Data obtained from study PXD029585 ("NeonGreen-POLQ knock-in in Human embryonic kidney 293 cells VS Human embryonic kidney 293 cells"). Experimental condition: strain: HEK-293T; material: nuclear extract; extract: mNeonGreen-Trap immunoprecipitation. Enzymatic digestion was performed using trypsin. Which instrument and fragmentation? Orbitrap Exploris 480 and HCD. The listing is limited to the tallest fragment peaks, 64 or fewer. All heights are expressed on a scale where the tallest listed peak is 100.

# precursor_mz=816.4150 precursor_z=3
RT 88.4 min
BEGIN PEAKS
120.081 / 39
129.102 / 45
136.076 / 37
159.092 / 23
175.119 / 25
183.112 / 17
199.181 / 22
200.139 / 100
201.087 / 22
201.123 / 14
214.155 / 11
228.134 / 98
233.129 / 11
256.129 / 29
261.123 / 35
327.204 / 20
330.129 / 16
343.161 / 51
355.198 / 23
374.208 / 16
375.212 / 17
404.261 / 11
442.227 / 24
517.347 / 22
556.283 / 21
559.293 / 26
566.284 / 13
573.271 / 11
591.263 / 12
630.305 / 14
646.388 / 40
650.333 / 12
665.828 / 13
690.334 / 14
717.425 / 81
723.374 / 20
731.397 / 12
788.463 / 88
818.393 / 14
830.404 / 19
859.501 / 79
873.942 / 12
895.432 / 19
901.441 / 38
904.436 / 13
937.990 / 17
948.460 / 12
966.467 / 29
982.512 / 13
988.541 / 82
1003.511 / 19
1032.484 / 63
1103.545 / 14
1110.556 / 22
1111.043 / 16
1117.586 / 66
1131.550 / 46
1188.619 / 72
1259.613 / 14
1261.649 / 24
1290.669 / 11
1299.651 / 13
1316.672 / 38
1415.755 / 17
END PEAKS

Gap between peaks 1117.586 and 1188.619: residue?
Measured gap 71.033 versus residue mass 71.037: a match to alanine (A).

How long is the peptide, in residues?
Peptide length = 22 residues.

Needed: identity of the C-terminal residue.
Residue: lysine (K).

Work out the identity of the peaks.
129.102: y1-H2O
200.139: a2
201.087: EA internal
228.134: b2
330.129: AEE internal
343.161: b3
404.261: y3
442.227: b4
517.347: y4
559.293: y10 2+
566.284: b10 2+
573.271: b5
630.305: b11 2+
646.388: y5
650.333: y12-NH3 2+
665.828: b12 2+
717.425: y6
788.463: y7
830.404: b7
859.501: y8
873.942: y16 2+
901.441: b8
937.990: y17 2+
988.541: y9
1003.511: y18 2+
1032.484: b9
1110.556: y20 2+
1117.586: y10
1131.550: b10
1188.619: y11
1259.613: b11
1299.651: y12-NH3
1316.672: y12
1415.755: y13

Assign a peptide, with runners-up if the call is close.
NLDVMKEAMVQAEEAAAEITRK, near certain, 99%

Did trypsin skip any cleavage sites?
2 in total, after K6 and R21.